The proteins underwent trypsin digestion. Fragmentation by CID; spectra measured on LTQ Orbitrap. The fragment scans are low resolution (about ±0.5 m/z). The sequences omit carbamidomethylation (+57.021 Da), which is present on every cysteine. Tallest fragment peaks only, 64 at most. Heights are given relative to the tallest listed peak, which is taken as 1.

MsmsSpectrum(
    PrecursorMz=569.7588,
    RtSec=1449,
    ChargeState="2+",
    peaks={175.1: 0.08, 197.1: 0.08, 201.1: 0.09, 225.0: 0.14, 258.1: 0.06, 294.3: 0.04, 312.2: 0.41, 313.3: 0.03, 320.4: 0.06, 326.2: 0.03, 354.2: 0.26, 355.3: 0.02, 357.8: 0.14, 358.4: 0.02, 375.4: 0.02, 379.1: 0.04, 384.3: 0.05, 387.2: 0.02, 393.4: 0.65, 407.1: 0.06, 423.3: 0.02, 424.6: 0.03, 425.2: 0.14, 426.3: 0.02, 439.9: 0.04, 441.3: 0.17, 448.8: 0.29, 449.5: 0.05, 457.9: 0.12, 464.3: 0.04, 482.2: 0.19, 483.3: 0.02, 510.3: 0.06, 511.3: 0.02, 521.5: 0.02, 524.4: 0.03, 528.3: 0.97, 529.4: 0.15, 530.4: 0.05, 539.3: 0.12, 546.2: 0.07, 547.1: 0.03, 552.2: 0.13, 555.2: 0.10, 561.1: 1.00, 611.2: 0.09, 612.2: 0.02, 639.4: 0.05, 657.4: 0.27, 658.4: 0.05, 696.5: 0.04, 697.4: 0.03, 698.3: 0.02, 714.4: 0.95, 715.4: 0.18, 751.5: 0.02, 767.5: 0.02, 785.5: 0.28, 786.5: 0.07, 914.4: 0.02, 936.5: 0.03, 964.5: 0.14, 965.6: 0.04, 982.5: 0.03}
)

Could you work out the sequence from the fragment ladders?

Precursor m/z 569.7588, charge 2+, neutral mass 1137.503 Da.

y ladder, read from the C-terminal end, beginning with water plus a proton (19.018):
y1 175.1: +156.1 = R
y2 312.2: +137.1 = H
y3 441.3: +129.1 = E
y4 528.3: +87.0 = S
y5 657.4: +129.1 = E
y6 714.4: +57.0 = G
y7 785.5: +71.1 = A
y8 914.4: +128.9 = E
Whole peptide (MH+) minus the last y ion: 224.1 = possibly H + S

From the N-terminus, the b series, with one proton (1.007) as its origin:
b2 225.0: +224.0 = possibly H + S
b3 354.2: +129.2 = E
b4 425.2: +71.0 = A
b5 482.2: +57.0 = G
b6 611.2: +129.0 = E
b7 698.3: +87.1 = S
b9 964.5: +266.2 = possibly E + H
How far from the last b ion to MH+ minus water? 156.0 = R

The steps fix <gap 224.0>EAGESEHR, where a mass stands for residues that they leave open.

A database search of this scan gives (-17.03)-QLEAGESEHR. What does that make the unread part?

- (-17.03)-QL: calculated 224.116, observed 224.0
Total: 1137.505 Da calculated, 1137.503 Da from the precursor.

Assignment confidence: very high
Fragment ions: 175.1 (y1) | 197.1 (a2) | 225.0 (b2) | 312.2 (y2) | 326.2 (a3) | 354.2 (b3) | 355.3 (b3 iso1) | 357.8 (y6²⁺) | 393.4 (y7²⁺) | 407.1 (b4-H2O) | 423.3 (y3-H2O) | 425.2 (b4) | 426.3 (b4 iso1) | 441.3 (y3) | 448.8 (y8-H2O²⁺) | 457.9 (y8²⁺) | 464.3 (b5-H2O) | 482.2 (b5) | 483.3 (b5 iso1) | 510.3 (y4-H2O) | 528.3 (y4) | 529.4 (y4 iso1) | 561.1 (prec-H2O²⁺) | 611.2 (b6) | 612.2 (b6 iso1) | 657.4 (y5) | 658.4 (y5 iso1) | 698.3 (b7) | 714.4 (y6) | 715.4 (y6 iso1) | 785.5 (y7) | 786.5 (y7 iso1) | 914.4 (y8) | 936.5 (a9) | 964.5 (b9) | 965.6 (b9 iso1)